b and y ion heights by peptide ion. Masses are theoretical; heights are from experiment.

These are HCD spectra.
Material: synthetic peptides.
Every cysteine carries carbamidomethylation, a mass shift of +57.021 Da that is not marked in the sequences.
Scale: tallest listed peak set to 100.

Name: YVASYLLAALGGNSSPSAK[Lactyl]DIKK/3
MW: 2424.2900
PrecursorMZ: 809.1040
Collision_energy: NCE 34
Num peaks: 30
147.11 15 y1
263.14 79 b2
275.21 11 y2
334.18 17 b3
388.29 8 y3
421.21 6 b4
479.78 12 y8^2
503.32 15 y4
652.35 5 y12^2
680.86 15 y13^2
697.36 6 b6
703.43 10 y5
737.40 20 y14^2
772.92 11 y15^2
774.47 10 y6
808.44 19 y16^2
861.50 10 y7
864.98 13 y17^2
958.56 82 y8
1003.05 4 y19^2
1045.59 23 y9
1046.57 17 y20^2
1082.09 20 y21^2
1132.62 25 y10
1246.66 14 y11
1303.69 28 y12
1360.71 100 y13
1473.79 33 y14
1544.83 31 y15
1615.86 20 y16

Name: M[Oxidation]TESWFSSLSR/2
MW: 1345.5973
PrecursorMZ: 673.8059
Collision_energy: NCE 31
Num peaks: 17
175.12 64 y1
249.09 87 b2
262.15 28 y2
375.24 14 y3
378.13 15 b3
441.73 2 y7^2
462.27 23 y4
465.16 13 b4
549.30 74 y5
600.29 1 y10^2
651.24 2 b5
696.37 100 y6
882.45 67 y7
885.34 1 b7
969.48 95 y8
1098.52 49 y9
1199.57 10 y10

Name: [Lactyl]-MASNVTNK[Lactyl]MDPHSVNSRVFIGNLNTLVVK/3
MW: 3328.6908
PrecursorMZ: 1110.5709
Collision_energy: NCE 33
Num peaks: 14
147.11 10 y1
173.13 6 y3^2
246.18 14 y2
345.25 10 y3
458.33 7 y4
535.83 17 y10^2
658.90 7 y12^2
673.42 27 y6
786.51 16 y7
900.55 20 y8
957.57 100 y9
1070.66 78 y10
1217.73 7 y11
1316.79 42 y12